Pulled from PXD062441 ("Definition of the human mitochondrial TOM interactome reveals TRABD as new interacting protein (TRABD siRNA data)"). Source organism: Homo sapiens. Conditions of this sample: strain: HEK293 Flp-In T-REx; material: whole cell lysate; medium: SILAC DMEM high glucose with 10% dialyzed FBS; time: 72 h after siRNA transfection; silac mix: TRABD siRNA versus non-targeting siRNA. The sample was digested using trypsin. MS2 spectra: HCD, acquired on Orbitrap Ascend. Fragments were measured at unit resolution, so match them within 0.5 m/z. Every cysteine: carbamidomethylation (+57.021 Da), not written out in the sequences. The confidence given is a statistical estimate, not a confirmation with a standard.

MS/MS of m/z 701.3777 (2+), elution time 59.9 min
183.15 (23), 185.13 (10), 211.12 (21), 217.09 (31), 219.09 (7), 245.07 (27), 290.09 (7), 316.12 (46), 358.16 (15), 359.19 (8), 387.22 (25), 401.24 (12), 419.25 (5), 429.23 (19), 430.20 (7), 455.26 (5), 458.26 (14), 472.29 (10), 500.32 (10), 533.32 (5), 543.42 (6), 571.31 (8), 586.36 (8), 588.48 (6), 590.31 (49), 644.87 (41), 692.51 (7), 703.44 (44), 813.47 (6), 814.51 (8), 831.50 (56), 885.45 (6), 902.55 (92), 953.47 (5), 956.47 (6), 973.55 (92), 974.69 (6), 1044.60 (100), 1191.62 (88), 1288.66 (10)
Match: LPFAAAQIGNSFR(+10)
Estimated confidence: near certain, 99%
Alternatives: none
PTMs: a heavy SILAC label on R13
Molecular formula: C58[13C]6H98N14[15N]4O17
Calculated monoisotopic mass: 1400.7440 Da
Matched intensity: 80%
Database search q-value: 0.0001
Observed mass: 1400.741 Da
Residues whose order the peaks leave open: S11-F12
Annotation:
| m/z | ion |
|---|---|
| 1044.60 | y10 |
| 973.55 | y9 |
| 902.55 | y8 |
| 1191.62 | y11 |
| 831.50 | y7 |
| 590.31 | y5 |
| 703.44 | y6 |
| 644.87 | y12²⁺ |
| 183.15 | a2 |
| 211.12 | b2 |
| 429.23 | b4 |
| 358.16 | b3 |
| 401.24 | a4 or y3-H2O |
| 185.13 | y1 |
| 500.32 | b5 |
| 472.29 | a5 |
| 1288.66 | y12 |
| 571.31 | b6 |
| 814.51 | y7-NH3 |
| 692.51 | precursor-H2O²⁺ |
| 430.20 | b4 iso1 |
| 543.42 | a6 |
| 956.47 | y9-NH3 |
| 885.45 | y8-NH3 |
| 813.47 | y7-H2O |
| 974.69 | y9 iso1 |
| 533.32 | y4 |
| 419.25 | y3 |